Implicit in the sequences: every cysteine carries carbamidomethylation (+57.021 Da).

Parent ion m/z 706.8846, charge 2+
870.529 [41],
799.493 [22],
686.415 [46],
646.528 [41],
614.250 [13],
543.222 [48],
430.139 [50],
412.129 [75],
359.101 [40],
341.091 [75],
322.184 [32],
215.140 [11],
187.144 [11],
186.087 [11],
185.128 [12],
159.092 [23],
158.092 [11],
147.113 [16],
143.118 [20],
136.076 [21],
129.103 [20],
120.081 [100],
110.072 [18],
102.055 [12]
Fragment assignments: y1+ +K 147.113, y6+ 686.415, y7+ +I 799.493, y8+ +A 870.529, b3+ +CQ(-nh3)S 359.101, b4+ +A 430.139, b5+ +L 543.222, b6+ +A 614.250, y1-H2O+ 129.103, b3-H2O+ 341.091, b4-H2O+ 412.129, internal-NA-CO 158.092, internal-AL 185.128, internal-NA 186.087
Match: CQ(-nh3)SALAILQNALK
Confidence: leaning, 75%
Other possibilities: something else (doubtful, 25%)
Precursor neutral mass: 1411.755 Da

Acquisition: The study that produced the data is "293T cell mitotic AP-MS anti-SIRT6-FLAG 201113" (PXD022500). The sample under study is from Homo sapiens. The sample: strain: HEK293T; material: cells; treatment: paclitaxel (mitotic arrest); time: mitosis; medium: DMEM with 10% fetal bovine serum; extract: anti-FLAG immunoprecipitation, in-gel digest. The peptides come from proteins digested with trypsin. Mass spectrometer: Q Exactive HF. Fragmentation method: HCD.